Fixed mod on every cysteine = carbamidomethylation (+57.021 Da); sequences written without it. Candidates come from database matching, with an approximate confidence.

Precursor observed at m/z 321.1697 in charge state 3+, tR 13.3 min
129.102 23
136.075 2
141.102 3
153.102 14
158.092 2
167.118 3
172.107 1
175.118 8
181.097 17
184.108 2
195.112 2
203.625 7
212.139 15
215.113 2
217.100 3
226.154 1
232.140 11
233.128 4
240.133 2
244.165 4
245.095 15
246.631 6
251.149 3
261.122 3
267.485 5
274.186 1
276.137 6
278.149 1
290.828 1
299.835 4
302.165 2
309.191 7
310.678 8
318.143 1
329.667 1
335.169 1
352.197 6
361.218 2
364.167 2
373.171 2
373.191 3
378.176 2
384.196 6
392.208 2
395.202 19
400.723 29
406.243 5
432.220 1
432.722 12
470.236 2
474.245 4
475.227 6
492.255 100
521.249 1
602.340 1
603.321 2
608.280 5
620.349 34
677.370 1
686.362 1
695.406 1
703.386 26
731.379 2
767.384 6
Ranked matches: {"PPM(ox)KPYGR": 0.99}
Molecular formula: C43H68N12O11S | Theoretical neutral mass: 960.4851 Da | Error: +2.2 ppm | Share of listed intensity explained: 73% | Protein's organism: Homo sapiens | Neutral mass: 960.487 Da | Order taken from the database: none
Peak annotations:
| m/z | ion |
|---|---|
| 175.118 | y1 |
| 232.140 | y2 |
| 395.202 | y3 |
| 492.255 | y4 |
| 246.631 | y4^2 |
| 620.349 | y5 |
| 310.678 | y5^2 |
| 767.384 | y6 |
| 384.196 | y6^2 |
| 432.722 | y7^2 |
| 195.112 | b2 |
| 470.236 | b4 |
| 158.092 | y1-17 |
| 215.113 | y2-17 |
| 378.176 | y3-17 |
| 474.245 | y4-18 |
| 475.227 | y4-17 |
| 603.321 | y5-17 |
| 302.165 | y5-17^2 |
| 703.386 | y6-64 |
| 352.197 | y6-64^2 |
| 400.723 | y7-64^2 |
| 278.149 | b3-64 |
| 406.243 | b4-64 |
| 167.118 | a2 |
| 299.835 | parent-64^3 |
| 217.100 | internal PM(ox)-28 |
| 226.154 | internal KP |
| 233.128 | internal PY-28 |
| 245.095 | internal PM(ox) |
| 261.122 | internal PY |
| 276.137 | internal M(ox)K |
| 318.143 | internal PYG |
| 373.191 | internal PM(ox)K |
| 136.075 | Imm-Y |

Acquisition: Biological source: Homo sapiens. Sample details: clinical group: histologically normal; time: fetal; material: gut; extract: basic reversed-phase peptide fractionation; method: basic reversed-phase fractionation, LTQ Orbitrap Elite; fraction: 22. Precursors were fragmented using HCD.